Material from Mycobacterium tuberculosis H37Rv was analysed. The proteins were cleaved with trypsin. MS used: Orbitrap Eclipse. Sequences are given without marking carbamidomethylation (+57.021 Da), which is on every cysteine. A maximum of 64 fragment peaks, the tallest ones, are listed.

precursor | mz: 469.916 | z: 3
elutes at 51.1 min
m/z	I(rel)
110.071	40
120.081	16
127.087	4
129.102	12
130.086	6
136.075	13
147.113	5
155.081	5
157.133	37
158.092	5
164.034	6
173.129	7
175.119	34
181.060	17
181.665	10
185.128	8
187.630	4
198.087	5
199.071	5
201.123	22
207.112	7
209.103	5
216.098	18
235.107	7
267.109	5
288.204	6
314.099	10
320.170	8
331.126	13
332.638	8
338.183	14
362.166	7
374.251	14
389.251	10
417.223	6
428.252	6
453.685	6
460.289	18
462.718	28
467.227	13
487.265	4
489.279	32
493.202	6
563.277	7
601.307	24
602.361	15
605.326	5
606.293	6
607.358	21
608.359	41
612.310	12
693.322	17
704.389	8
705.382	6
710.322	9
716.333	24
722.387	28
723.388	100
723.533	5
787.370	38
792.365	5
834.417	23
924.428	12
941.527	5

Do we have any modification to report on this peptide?
No, nothing to report.

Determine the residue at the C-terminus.
Arginine, written R.

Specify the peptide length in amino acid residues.
15 residues in total.

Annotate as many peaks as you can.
{"175.119": "y1 +R", "487.265": "y5", "601.307": "y7 +GG", "716.333": "y8 +D", "787.370": "y9 +A", "924.428": "y10 +H", "462.718": "y10++", "612.310": "y13++ +VSL", "185.128": "b2 +AI", "158.092": "y1-NH3", "157.133": "a2", "198.087": "ASG-H2O internal", "216.098": "ASG internal", "320.170": "SLH-H2O internal", "338.183": "SLH internal", "110.071": "imm. H"}

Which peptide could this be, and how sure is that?
AIVSLHADGGPASGR, 99%

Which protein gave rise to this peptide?
N-acetylmuramoyl-L-alanine amidase Rv3717 (Rv3717, I6Y4D2), residues 120 to 134.

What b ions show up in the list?
b2.